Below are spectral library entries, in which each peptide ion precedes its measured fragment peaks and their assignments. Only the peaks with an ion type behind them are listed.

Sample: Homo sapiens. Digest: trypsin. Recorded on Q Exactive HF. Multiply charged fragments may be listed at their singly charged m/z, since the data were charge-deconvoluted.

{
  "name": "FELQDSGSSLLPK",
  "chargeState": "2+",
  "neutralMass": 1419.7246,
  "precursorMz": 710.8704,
  "mzs": [145.061,147.113,173.128,201.122,226.155,242.150,244.091,244.166,249.123,277.117,357.175,357.251,390.200,507.268,701.418,788.443,903.474,1014.504,1031.526],
  "intensities": [80,207,90,98,137,179,78,683,623,1000,95,148,73,93,80,86,397,85,104],
  "assignment": ["int SG","y1","int SL-CO","int SL","y2-H2O","int LQ","int QD","y2","a2","b2","int LQD","y3","b3","y10-H2O++","y7","y8","y9","y10-NH3","y10"]
}
How sure: confident

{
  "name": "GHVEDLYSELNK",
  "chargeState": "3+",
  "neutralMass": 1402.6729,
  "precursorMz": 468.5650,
  "mzs": [147.113,167.092,189.086,195.088,217.082,237.135,244.129,261.156,294.155,330.166,374.240,423.198,451.208,485.275,503.282,538.225,590.314,623.315,651.309,753.373],
  "intensities": [321,180,193,752,408,98,252,577,394,116,342,230,103,117,179,1000,908,282,547,187],
  "assignment": ["y1","a2","int SE-CO","b2","int SE","int HV","y2-NH3","y2","b3","int SEL","y3","b4","b8++","y4-H2O","y4","b5","y5","a6","b6","y6"]
}
How sure: confident

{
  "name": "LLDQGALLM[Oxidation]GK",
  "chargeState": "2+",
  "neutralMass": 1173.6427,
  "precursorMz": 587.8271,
  "mzs": [147.113,199.180,204.134,227.175,242.151,287.170,351.168,400.255,464.255,577.335,641.392,705.393,884.477,948.474],
  "intensities": [369,1000,231,389,140,152,364,122,217,158,238,400,301,250],
  "assignment": ["y1","a2","y2","b2","int GAL","y3-CH4SO","y3","y4-CH4SO","y4","y5","y7-CH4SO","y7","y9-CH4SO","y9"]
}
How sure: confident